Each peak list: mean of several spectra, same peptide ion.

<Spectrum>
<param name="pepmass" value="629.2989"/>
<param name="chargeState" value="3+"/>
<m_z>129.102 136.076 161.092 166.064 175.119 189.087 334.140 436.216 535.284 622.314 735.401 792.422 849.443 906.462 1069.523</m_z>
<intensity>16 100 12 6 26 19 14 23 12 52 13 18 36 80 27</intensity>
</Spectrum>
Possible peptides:
1. GSC[+57.0215]RAPSTYGGGLSVSSSR	0.99
PTMs: carbamidomethylation on C3
Elemental formula: C75H124N26O29S
Calculated monoisotopic mass: 1884.8748 Da
Share of listed intensity explained: 92%
Backbone bonds with an ion: 9 of 18
From protein: Keratin, type I cytoskeletal 14 (KRT14, P02533)
Location: 38-56
Organism: Homo sapiens
Explained peaks: 136.08 -> Y immonium; 161.09 -> internal ST-CO; 175.12 -> y1; 189.09 -> internal ST; 436.22 -> y4; 535.28 -> y5; 622.31 -> y6; 735.40 -> y7; 792.42 -> y8; 849.44 -> y9; 906.46 -> y10; 1069.52 -> y11

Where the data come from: The sample material stems from Homo sapiens. Precursors were fragmented using HCD.